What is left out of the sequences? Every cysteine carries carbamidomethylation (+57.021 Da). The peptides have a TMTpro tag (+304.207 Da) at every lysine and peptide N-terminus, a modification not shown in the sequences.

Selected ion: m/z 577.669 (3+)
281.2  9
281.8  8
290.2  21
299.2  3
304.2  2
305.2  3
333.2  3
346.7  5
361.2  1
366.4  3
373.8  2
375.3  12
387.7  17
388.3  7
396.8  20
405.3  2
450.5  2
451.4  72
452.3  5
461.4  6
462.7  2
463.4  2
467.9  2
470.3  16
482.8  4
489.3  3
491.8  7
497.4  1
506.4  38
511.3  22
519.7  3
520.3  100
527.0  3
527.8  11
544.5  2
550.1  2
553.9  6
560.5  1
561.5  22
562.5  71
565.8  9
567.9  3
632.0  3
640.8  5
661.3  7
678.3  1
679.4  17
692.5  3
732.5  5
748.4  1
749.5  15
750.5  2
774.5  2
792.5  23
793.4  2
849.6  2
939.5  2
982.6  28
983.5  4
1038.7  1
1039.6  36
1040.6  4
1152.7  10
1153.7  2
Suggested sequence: SADTLW[+3.9949]GIQK (confidence 90%)
Share of listed intensity explained: 65%
Neutral mass: 1729.985 Da
Matched peaks: y(3)^2 = 346.7 | y(4)^2 = 375.3 | b(5)-H2O^2 = 387.7 | b(5)^2 = 396.8 | y(1) = 451.4 | y(1) 13C = 452.3 | y(5)^2 = 470.3 | b(6)-H2O^2 = 482.8 | b(6)^2 = 491.8 | b(7)-H2O^2 = 511.3 | b(7)^2 = 520.3 | y(6)^2 = 527.0 | y(2)-H2O = 561.5 | b(9)-H2O^2 = 632.0 | b(9)^2 = 640.8 | b(4) = 679.4 | y(3) = 692.5 | y(4)-NH3 = 732.5 | y(4) = 749.5 | y(4) 13C = 750.5 | b(5) = 792.5 | b(5) 13C = 793.4 | y(5) = 939.5 | b(6) = 982.6 | b(6) 13C = 983.5 | b(7) = 1039.6 | b(7) 13C = 1040.6 | b(8) = 1152.7

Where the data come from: The sample originates from Homo sapiens. The sample: strain: HEK293T; material: cell lysate, soluble fraction after heating; treatment: thermal gradient 42-62 °C (PISA); fraction: 2. The sample was digested using trypsin. Mass spectrometer Orbitrap Eclipse, fragmentation CID. Low-resolution MS/MS; allow 0.5 m/z on fragment masses.